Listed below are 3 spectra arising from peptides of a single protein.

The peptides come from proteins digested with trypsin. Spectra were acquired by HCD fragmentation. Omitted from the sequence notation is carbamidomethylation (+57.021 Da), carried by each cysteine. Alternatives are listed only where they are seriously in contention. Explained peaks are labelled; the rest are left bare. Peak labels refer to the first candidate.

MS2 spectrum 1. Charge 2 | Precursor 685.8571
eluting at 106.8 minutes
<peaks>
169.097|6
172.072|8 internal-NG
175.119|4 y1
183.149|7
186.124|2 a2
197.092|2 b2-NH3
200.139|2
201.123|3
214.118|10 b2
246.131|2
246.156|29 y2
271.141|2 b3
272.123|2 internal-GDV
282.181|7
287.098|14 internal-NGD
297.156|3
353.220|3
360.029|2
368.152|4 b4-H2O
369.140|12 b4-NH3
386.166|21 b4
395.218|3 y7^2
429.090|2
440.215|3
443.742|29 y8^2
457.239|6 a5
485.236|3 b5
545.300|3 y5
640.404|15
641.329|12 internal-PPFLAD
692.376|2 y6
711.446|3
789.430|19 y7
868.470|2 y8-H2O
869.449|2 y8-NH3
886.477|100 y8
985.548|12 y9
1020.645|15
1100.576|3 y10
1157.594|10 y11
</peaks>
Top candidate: VNGDVPPFLADAR - 0.99

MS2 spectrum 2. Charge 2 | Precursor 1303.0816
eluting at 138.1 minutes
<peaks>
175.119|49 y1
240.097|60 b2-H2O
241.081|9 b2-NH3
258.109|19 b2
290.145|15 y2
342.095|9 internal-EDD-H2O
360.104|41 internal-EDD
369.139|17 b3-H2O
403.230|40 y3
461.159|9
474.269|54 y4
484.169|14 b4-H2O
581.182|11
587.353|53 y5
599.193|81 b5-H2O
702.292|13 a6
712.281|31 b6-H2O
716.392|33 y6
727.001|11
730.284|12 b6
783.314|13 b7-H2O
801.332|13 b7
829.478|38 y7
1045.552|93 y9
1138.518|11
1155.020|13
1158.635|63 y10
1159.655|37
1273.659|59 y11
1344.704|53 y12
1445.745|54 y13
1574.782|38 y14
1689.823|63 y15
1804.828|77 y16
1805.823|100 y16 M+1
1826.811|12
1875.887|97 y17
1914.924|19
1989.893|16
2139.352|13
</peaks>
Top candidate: EQEDDLADDETADISELELALDR - 0.99

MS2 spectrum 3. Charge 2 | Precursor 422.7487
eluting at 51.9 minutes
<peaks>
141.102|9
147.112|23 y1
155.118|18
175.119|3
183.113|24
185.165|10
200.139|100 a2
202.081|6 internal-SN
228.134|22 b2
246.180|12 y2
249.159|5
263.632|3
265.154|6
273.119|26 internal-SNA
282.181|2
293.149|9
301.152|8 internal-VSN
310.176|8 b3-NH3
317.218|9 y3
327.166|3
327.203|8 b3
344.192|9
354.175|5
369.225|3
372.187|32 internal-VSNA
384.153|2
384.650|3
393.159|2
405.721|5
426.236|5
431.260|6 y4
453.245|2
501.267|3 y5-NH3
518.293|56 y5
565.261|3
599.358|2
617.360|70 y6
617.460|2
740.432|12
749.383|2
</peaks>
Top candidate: NLVSNAVK - 0.99

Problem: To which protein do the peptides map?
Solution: histidine kinase (phoR, Q6MP47, Bdellovibrio bacteriovorus).

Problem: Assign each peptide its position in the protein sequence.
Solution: EQEDDLADDETADISELELALDR (93-115), VNGDVPPFLADAR (355-367), NLVSNAVK (375-382).

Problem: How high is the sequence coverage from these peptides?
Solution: covered=44; length=477 residues; coverage=9%